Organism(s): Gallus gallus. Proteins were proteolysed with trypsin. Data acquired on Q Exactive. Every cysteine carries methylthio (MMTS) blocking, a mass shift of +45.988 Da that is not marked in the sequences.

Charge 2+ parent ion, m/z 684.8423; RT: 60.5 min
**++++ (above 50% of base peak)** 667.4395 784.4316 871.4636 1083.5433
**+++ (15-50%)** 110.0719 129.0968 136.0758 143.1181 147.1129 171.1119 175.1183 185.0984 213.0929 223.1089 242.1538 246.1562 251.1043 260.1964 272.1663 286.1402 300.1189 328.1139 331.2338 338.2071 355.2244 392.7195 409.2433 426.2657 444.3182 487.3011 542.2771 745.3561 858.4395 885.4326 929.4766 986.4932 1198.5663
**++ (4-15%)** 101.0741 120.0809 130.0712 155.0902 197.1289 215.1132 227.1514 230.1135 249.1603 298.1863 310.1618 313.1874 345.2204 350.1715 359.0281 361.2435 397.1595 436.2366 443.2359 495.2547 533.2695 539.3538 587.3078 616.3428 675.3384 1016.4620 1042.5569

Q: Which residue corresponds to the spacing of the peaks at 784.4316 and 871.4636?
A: gap=87.0320; residue=serine (S); residue mass=87.0320

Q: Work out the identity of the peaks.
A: 175.1183 y1, 345.2204 y3, 487.3011 y5, 616.3428 y6, 784.4316 y8, 392.7195 y8^2, 871.4636 y9, 436.2366 y9^2, 986.4932 y10, 1083.5433 y11, 542.2771 y11^2, 1198.5663 y12, 171.1119 b2, 286.1402 b3, 533.2695 y11-H2O^2, 143.1181 a2, 300.1189 internal PDS, 313.1874 internal AAGL, 328.1139 internal DPD

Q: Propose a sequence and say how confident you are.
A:
1. AVDPDSPAEAAGLR (99%)

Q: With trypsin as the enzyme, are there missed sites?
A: Count: 0.

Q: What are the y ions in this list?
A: y1, y3, y5, y6, y8, y9, y10, y11 and y12.

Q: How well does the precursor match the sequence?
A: The theoretical value, m/z 684.8413, yields a relative error of +1.4 ppm.